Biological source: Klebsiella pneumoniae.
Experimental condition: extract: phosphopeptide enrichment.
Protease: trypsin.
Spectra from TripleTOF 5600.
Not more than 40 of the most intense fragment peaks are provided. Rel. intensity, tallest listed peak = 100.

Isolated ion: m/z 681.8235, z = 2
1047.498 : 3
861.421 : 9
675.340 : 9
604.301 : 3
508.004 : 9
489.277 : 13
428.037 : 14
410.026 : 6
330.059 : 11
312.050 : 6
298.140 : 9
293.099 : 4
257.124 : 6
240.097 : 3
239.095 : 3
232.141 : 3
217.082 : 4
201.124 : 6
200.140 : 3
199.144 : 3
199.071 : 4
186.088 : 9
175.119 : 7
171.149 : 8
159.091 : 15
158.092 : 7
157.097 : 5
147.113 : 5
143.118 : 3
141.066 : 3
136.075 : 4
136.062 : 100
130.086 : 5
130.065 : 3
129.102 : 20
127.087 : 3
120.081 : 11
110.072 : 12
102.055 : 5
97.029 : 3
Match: DTVWWADSGLGR
Probability: 99%
Chemical formula: C61H87N17O19; Calculated mass: 1361.6364 Da; Precursor mass error: -2.9 ppm; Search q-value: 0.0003; Measured neutral mass: 1361.632 Da
Fragment annotation:
y1: 175.119
y2: 232.141
y5: 489.277
y6: 604.301
y7: 675.340
y8: 861.421
y9: 1047.498
b2: 217.082
y1-NH3: 158.092
b2-H2O: 199.071
b3-H2O: 298.140
immonium W: 159.091